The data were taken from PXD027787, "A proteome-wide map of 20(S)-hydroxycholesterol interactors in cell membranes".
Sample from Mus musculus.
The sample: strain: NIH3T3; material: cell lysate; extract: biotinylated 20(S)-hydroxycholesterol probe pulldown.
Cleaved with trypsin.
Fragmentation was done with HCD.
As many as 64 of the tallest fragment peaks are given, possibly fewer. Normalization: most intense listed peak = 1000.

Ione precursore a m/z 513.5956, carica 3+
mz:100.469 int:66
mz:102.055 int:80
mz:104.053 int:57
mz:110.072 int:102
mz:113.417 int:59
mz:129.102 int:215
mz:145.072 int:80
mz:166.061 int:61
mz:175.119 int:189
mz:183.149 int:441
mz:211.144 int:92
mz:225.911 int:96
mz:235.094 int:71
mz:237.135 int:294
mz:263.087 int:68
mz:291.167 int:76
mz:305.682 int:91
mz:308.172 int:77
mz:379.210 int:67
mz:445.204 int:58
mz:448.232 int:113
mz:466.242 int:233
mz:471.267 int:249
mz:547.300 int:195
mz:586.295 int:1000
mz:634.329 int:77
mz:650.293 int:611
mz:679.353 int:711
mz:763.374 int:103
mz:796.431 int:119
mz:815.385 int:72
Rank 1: VHAASVNPIDVNM(ox)R (prob. 0.99)
Elemental formula: C64H107N21O21S | Mass error: -1.4 ppm | Share of listed intensity explained: 80% | Bond coverage: 8 of 13 | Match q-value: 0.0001 | From protein: NAD(P)H oxidoreductase RTN4IP1, mitochondrial (Rtn4ip1, Q924D0) | Residues the ladder does not order: V1-H2, V6-N7, D10-M13
Peak labels:
mz,ion
104.053,imm. M
110.072,imm. H
175.119,y1
183.149,internal PI-CO
211.144,internal PI
237.135,b2
308.172,b3
379.210,b4
448.232,b5-H2O
466.242,b5
471.267,y4-CH4SO
547.300,b6-H2O
586.295,y5-CH4SO
650.293,y5
679.353,b7
763.374,y6
796.431,y7-CH4SO